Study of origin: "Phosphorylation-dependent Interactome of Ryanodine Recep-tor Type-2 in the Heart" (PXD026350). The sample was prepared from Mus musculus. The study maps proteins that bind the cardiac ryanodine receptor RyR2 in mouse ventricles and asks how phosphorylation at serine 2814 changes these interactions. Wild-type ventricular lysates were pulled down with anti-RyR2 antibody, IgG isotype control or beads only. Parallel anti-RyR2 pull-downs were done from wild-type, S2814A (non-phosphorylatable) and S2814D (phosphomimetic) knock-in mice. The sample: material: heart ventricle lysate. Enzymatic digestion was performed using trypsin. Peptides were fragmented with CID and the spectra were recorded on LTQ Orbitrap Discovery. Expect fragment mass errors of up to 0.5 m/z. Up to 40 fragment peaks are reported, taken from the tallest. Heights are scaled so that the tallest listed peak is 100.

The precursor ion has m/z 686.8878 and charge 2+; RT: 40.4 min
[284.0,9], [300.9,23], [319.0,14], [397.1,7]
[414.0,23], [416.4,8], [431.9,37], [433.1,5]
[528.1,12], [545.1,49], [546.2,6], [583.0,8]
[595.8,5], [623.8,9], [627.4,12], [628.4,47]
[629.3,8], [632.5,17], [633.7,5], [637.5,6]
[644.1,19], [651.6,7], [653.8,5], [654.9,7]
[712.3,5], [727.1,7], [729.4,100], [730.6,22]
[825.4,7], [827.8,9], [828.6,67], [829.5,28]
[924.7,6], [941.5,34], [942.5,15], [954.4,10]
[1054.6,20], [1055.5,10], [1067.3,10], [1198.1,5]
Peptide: [+57.0215]-C[+57.0215]TLLVTPDLKR
Probability correct: 0.70
Alternative assignments: something else, probability 0.30
Measured neutral mass: 1371.761 Da
Assignments: 300.9 = b2-H2O, 319.0 = b2, 414.0 = b3-H2O, 416.4 = y3, 431.9 = b3, 433.1 = b3 13C, 528.1 = y9++, 545.1 = b4, 546.2 = b4 13C, 628.4 = y5, 629.3 = y5 13C, 644.1 = b5, 712.3 = y6-NH3, 729.4 = y6, 730.6 = y6 13C, 825.4 = b7-NH3, 828.6 = y7, 829.5 = y7 13C, 924.7 = y8-NH3, 941.5 = y8, 942.5 = y8 13C, 1054.6 = y9, 1055.5 = y9 13C